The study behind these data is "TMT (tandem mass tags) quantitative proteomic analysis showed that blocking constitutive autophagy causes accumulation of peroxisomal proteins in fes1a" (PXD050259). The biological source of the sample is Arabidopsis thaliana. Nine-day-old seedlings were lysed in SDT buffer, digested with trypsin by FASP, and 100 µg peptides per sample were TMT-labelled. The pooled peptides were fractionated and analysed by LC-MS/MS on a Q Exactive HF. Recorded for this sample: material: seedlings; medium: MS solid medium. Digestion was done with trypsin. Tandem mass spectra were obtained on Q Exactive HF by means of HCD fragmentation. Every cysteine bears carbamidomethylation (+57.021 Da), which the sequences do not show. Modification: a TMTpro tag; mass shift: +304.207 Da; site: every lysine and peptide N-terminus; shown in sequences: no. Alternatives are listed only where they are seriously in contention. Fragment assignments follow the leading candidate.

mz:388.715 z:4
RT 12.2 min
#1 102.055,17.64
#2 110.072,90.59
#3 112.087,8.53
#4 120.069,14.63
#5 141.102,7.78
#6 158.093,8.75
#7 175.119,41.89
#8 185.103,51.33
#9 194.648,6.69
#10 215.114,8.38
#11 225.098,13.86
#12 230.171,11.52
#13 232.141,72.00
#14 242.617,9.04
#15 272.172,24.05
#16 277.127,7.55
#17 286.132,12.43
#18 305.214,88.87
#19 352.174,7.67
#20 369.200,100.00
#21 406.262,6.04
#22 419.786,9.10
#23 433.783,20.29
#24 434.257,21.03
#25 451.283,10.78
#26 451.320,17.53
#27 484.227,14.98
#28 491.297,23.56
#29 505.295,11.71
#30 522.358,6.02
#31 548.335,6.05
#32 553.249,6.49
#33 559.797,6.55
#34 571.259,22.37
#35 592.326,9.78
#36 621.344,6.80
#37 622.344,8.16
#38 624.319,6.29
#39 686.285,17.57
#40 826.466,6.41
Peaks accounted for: y3 = 369.200, H immonium = 110.072, intact tag = 305.214, y2 = 232.141, y3(2+) = 185.103, y1 = 175.119, b3(2+) = 491.297, y5 = 571.259, b1 = 434.257, b2(2+) = 433.783, E immonium = 102.055, y6 = 686.285, y4 = 484.227, y5(2+) = 286.132, b5(2+) = 592.326, y4(2+) = 242.617, y1-NH3 = 158.093, R-NH3 immonium = 112.087, y2-NH3 = 215.114, y3-NH3 = 352.174, y5-H2O(2+) = 277.127, y7(2+) = 559.797, y5-H2O = 553.249, int. KD = 548.335, a1 = 406.262
Putative IDs:
- EKDSDHGR, 0.99
Modifications: only the fixed ones | Neutral mass: 1550.831 Da